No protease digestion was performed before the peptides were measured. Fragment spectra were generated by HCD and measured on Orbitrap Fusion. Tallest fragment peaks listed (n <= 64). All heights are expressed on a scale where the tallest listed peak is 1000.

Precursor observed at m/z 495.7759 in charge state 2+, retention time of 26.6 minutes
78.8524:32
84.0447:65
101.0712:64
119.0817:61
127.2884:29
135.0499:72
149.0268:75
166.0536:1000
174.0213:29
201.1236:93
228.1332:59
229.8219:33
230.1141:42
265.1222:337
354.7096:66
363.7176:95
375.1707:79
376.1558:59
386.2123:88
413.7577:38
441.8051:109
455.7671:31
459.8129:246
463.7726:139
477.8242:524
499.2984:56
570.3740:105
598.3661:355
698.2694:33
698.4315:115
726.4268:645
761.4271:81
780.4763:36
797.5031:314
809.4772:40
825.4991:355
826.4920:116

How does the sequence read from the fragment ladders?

The neutral mass calculated from the precursor m/z 495.7759 and charge 2+ is 989.537 Da.

In the y series, reading runs from the C-terminus and begins at water plus a proton (19.018):
y1 166.0536: +147.0358 = M(+15.99)
y2 265.1222: +99.0686 = V
y ion 761.4271: +496.3049 = a gap that this step does not resolve
From the last y ion up to MH+: 229.12 = tentatively Q + T, order unknown

We read the b series from the N-terminus, starting from a proton (1.007):
b2 230.1141: +229.1068 = tentatively Q + T, order unknown
b3 386.2123: +156.0982 = R
b4 499.2984: +113.0861 = L/I
b5 598.3661: +99.0677 = V
b6 726.4268: +128.0607 = Q
b7 825.4991: +99.0723 = V
Step from the final b ion to the whole peptide (MH+ - H2O): 147.03 = M(+15.99)

Reading, N- to C-terminus: [gap 229.1068]RLVQVM(+15.99) (unresolved stretches are given as masses). Read L as L or I.

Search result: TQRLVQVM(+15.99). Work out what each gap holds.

TQ accounts for the 229.1068 gap (calc. 229.106).
The peptide's calculated mass is 989.533 Da.

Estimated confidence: confident, 99%
Fragment annotation:
166.0536	y1
726.4268	b6
825.4991	b7
598.3661	b5
265.1222	y2
797.5031	a7
463.7726	p-CH4SO++
698.4315	a6
570.3740	a5
363.7176	b6++
201.1236	y2-CH4SO
386.2123	b3
761.4271	y6
375.1707	y3-H2O
354.7096	b6-H2O++
84.0447	Q-NH3 immonium
101.0712	Q immonium
376.1558	y3-NH3
228.1332	int(VQ)
499.2984	b4
230.1141	b2